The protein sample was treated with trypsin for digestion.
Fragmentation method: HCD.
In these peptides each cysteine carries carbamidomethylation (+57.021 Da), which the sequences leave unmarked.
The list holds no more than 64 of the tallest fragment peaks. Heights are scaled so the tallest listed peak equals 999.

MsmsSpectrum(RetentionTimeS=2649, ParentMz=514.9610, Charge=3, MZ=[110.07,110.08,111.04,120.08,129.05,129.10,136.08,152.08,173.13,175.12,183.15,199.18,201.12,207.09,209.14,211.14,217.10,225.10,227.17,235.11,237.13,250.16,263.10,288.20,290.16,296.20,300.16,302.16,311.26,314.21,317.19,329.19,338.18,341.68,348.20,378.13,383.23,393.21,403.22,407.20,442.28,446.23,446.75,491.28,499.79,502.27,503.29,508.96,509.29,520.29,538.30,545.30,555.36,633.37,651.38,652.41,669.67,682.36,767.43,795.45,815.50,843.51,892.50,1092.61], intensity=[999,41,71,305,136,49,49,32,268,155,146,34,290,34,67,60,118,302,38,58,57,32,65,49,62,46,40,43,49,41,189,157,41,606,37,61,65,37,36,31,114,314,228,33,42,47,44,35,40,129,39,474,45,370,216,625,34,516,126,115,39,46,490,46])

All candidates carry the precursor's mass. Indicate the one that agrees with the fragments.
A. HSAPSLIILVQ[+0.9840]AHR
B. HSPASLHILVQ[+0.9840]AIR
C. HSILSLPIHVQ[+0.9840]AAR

C

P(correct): 0.99
Assignments:
110.07,H immonium
173.13,int SI-CO
175.12,y1
183.15,int LP-CO
199.18,int IL-CO
201.12,int SI
207.09,b2-H2O
209.14,int HV-CO
211.14,int LP
225.10,b2
227.17,int IL
237.13,int HV
296.20,int SIL-H2O
300.16,y3-NH3
314.21,int SIL
317.19,y3
338.18,b3
341.68,y6(2+)
348.20,int PIH
446.23,y4
446.75,y8(2+)
499.79,b9(2+)
503.29,y9(2+)
508.96,parent-H2O(3+)
509.29,parent-NH3(3+)
520.29,b5-H2O
538.30,b5
545.30,y5
633.37,b6-H2O
651.38,b6
682.36,y6
795.45,y7
843.51,b8-H2O
892.50,y8
1092.61,y10